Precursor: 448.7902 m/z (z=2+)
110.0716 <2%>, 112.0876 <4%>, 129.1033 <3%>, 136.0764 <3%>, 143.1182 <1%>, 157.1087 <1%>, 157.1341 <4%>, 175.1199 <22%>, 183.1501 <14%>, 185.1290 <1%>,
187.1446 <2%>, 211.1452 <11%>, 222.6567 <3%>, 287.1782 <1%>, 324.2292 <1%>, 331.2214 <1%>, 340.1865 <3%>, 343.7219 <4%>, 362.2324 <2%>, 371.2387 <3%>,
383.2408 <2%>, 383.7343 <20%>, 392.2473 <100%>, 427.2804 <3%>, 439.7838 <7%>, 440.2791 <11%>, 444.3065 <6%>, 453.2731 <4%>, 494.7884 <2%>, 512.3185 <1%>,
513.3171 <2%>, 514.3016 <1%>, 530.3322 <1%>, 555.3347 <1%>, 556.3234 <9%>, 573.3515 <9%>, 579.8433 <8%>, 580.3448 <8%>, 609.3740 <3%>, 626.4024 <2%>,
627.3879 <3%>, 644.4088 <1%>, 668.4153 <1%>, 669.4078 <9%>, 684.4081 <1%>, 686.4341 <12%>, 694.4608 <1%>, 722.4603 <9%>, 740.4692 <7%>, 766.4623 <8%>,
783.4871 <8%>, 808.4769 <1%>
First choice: LPIELRR (0.99)
PTMs: none
Matched intensity: 82%
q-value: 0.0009
Cleavage: one end was not made by the enzyme
What each peak is:
175.1199,y1 +R
331.2214,y2 +R
444.3065,y3 +L
573.3515,y4 +E
287.1782,y4(2+)
686.4341,y5 +I
343.7219,y5(2+)
783.4871,y6 +P
392.2473,y6(2+)
211.1452,b2 +LP
324.2292,b3 +I
453.2731,b4 +E
722.4603,b6 +LR
157.1087,y1-H2O
427.2804,y3-NH3
555.3347,y4-H2O
556.3234,y4-NH3
669.4078,y5-NH3
766.4623,y6-NH3
383.2408,y6-H2O(2+)
383.7343,y6-NH3(2+)
183.1501,a2
694.4608,a6
439.7838,parent-H2O(2+)
440.2791,parent-NH3(2+)
340.1865,int PIE
512.3185,int IELR
609.3740,int PIELR
112.0876,imm R-NH3

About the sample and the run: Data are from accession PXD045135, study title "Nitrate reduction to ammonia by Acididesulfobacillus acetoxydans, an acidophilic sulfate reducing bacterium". Sample from Acididesulfobacillus acetoxydans. Sample conditions: strain: DSM 29876; material: cells; medium: anoxic basal medium with glycerol and yeast extract; time: mid-exponential phase; treatment: sulfate as electron acceptor (20 mM sulfate). Proteolysis was carried out with trypsin. MS2 spectra: HCD, acquired on Orbitrap Exploris 480.